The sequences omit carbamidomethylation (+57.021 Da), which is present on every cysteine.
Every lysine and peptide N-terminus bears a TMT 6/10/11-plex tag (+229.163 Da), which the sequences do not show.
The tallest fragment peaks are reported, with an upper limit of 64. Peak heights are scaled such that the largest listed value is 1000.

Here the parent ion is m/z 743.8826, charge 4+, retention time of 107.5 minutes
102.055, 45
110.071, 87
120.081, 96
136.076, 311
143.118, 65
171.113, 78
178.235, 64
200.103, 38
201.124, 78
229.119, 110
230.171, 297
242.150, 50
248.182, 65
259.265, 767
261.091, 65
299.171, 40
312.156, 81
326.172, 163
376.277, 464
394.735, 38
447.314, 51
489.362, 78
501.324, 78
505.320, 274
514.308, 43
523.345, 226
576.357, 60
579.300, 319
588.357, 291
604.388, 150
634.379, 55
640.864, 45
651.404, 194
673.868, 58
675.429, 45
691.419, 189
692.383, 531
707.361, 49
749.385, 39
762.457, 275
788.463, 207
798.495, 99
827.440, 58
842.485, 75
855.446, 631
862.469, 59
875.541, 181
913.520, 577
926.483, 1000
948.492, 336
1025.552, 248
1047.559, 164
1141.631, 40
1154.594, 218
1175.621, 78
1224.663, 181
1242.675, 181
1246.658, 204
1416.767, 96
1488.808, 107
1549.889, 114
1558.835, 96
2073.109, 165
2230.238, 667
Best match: FSDLYAVEMEAAAVAQVCHQFK 99%
Precursor error: +1.2 ppm | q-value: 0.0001 | Source protein: 5'-methylthioadenosine/S-adenosylhomocysteine nucleosidase (mtnN, O32028) | Residues: 166-187 | Residues whose order the peaks leave open: F1-D3, M9-E10, A13-V14
Explained peaks: b6 = 926.483, b5 = 855.446, b4 = 692.383, y1 = 376.277, y5 = 948.492, b3 = 579.300, imm. Y = 136.076, intact tag = 230.171, b7 = 1025.552, y2 = 523.345, b8 = 1154.594, y4 = 788.463, y8 = 1246.658, y3 = 651.404, y6 = 1047.559, internal-DL = 229.119, y12 = 1558.835, imm. F = 120.081, y10 = 1416.767, imm. H = 110.071, y7 = 1175.621, internal-DL-CO = 201.124, internal-AV = 171.113, internal-AV-CO = 143.118, internal-EM = 261.091, y3-NH3 = 634.379, internal-AAV = 242.150, imm. E = 102.055, internal-VAQ = 299.171, internal-AQ = 200.103, y4 2+ = 394.735

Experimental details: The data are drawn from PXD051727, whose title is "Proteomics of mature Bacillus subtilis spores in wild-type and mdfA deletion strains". The origin of the sample is Bacillus subtilis PY79. Conditions of this sample: strain: PY79; material: mature spores; extract: high pH reversed-phase peptide fraction; fraction: 5. The digesting enzyme was trypsin. The spectra were recorded on Orbitrap Fusion.